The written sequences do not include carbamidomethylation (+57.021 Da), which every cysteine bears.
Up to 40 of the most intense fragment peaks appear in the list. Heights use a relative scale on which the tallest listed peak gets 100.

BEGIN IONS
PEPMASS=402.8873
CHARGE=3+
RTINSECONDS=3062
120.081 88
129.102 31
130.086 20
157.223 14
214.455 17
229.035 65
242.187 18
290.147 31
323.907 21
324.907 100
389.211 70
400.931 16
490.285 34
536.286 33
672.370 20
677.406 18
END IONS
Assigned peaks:
| m/z | ion |
|---|---|
| 290.147 | y2 +RD |
| 389.211 | y3 +V |
| 536.286 | y4 +F |
| 242.187 | b2 +KL |
| 120.081 | immonium F |
Interpretation: KLTVNDFVRD 0.90
Modified residues: none; Theoretical neutral mass: 1205.6404 Da; Precursor mass error: -0.3 ppm; Cleavages seen: 4 of 9; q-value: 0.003; Measured neutral mass: 1205.640 Da; Stretches of unproven order: K1-L2, T3-D6, R9-D10

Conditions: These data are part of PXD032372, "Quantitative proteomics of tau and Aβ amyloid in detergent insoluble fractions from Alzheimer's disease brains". The sample comes from Homo sapiens. Sample details: material: frontal cortex; clinical group: Alzheimer's disease. The enzyme used for digestion was Lys-N. Fragment spectra were generated by HCD and measured on Orbitrap Eclipse.